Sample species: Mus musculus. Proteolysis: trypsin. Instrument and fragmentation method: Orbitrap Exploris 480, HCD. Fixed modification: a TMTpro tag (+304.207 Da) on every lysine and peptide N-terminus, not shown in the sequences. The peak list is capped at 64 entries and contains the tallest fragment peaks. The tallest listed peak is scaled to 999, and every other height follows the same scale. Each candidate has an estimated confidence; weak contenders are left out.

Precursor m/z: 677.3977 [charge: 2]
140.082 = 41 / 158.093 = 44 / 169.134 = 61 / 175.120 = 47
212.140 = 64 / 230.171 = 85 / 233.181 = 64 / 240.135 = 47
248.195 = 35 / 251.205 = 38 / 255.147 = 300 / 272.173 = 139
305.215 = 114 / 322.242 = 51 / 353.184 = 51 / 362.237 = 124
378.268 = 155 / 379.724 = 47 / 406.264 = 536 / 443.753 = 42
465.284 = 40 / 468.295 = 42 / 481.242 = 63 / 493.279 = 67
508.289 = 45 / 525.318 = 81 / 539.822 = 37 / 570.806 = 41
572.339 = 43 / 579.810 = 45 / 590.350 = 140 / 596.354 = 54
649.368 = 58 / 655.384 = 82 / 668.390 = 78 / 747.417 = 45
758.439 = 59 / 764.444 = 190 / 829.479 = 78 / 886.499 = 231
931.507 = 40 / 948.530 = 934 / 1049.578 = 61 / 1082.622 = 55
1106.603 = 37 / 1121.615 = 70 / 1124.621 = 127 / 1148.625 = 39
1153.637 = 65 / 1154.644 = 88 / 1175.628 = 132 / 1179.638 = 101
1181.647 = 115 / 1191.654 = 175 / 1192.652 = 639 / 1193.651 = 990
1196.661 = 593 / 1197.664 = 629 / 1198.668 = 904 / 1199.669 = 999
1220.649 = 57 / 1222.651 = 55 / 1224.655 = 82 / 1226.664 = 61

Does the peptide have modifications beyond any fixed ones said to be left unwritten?
Modifications to report: none.

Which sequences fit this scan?
TPSPAAGPVPR - 99%

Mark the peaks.
mz,ion
175.12,y1 +R
272.17,y2 +P
468.30,y4 +PV
525.32,y5 +G
596.35,y6 +A
764.44,y8 +PA
948.53,y10 +PS
406.26,b1 +T
590.35,b3 +PS
758.44,b5 +PA
829.48,b6 +A
886.50,b7 +G
1082.62,b9 +PV
158.09,y1-NH3
255.15,y2-NH3
508.29,y5-NH3
747.42,y8-NH3
931.51,y10-NH3
572.34,b3-H2O
378.27,a1
668.39,precursor-H2O²⁺
240.14,PAA internal
353.18,PSPA internal
481.24,PSPAAG internal
493.28,PAAGPV internal
305.22,cleaved tag

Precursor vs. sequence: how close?
Against the calculated m/z of 677.3941, the error is +5.3 ppm.

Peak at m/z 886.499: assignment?
m/z 886.499: b7, the first 7 residues (TPSPAAG), charge 1+.

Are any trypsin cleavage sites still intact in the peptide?
It has none.